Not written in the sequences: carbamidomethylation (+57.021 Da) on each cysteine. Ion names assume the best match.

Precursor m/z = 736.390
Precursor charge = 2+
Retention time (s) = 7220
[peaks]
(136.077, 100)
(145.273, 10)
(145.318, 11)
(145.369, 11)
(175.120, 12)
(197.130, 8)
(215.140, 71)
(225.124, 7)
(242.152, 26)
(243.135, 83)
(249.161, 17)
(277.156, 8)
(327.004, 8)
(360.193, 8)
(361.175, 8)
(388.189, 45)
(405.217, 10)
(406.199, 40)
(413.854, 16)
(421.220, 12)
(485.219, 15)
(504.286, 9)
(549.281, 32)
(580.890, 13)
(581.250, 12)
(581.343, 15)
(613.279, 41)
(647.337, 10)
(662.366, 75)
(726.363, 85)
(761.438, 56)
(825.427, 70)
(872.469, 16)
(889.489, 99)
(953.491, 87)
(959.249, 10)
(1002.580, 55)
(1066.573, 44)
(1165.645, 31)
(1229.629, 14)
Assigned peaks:
175.120 y1
485.219 y3
613.279 y4
726.363 y5
825.427 y6
953.491 y7
1066.573 y8
1229.629 y9
243.135 b2
406.199 b3
647.337 b5
421.220 y3-CH4SO
549.281 y4-CH4SO
662.366 y5-CH4SO
761.438 y6-CH4SO
889.489 y7-CH4SO
1002.580 y8-CH4SO
1165.645 y9-CH4SO
225.124 b2-H2O
388.189 b3-H2O
215.140 a2
242.152 int(LQ)
249.161 int(LY-CO)
277.156 int(LY)
405.217 int(YLQ)
504.286 int(YLQV)
136.077 Y immonium
Proposed peptides:
1. ELYLQVIQYM(+15.99)R	0.99
Elemental formula: C67H106N16O19S; Intensity explained: 89%; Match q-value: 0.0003; Species: Homo sapiens; Precursor neutral mass: 1470.765 Da; Stretches of unproven order: E1-L2, Y9-M10

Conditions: Material from Homo sapiens was analysed. Sample conditions: strain: HEK293T; material: cell lysate immunoprecipitate; genotype: transient overexpression of 3xFLAG-RAB11A; treatment: pull-down bait: FLAG-RAB11A; extract: anti-FLAG M2 immunoprecipitate, SDS-PAGE in-gel trypsin digest. The enzyme used for digestion was trypsin. Setup: Q Exactive HF, HCD.